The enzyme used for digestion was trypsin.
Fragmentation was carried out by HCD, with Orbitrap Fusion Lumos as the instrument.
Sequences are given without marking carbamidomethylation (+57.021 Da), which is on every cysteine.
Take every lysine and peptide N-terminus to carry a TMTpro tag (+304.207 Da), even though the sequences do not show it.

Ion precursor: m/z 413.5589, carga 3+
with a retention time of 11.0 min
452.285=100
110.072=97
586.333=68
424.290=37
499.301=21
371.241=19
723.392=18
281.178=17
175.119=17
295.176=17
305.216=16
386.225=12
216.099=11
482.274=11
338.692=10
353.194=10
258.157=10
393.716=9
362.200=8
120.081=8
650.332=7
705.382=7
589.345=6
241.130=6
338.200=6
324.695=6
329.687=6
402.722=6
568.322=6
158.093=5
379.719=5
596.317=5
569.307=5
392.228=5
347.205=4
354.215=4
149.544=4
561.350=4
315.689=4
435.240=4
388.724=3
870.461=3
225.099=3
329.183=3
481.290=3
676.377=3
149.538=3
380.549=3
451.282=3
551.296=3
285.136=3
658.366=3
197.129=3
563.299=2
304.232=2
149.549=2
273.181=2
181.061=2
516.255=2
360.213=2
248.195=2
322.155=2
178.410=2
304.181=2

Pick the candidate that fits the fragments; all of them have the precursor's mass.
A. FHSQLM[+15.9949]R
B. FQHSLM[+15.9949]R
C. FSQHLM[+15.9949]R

A; FHSQLM[+15.9949]R.

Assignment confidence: almost certain
Ion assignments:
110.072,imm. H
120.081,imm. F
158.093,y1-NH3
175.119,y1
216.099,SQ internal
225.099,HS internal
258.157,y2-CH4SO
295.176,b2++
305.216,tag ion
322.155,y2
329.183,SQL internal
329.687,b3-H2O++
338.692,b3++
371.241,y3-CH4SO
392.228,precursor-CH4SO+++
393.716,b4-H2O++
402.722,b4++
424.290,a1
435.240,y3
452.285,b1
499.301,y4-CH4SO
561.350,a2
563.299,y4
586.333,y5-CH4SO
589.345,b2
650.332,y5
658.366,b3-H2O
676.377,b3
723.392,y6-CH4SO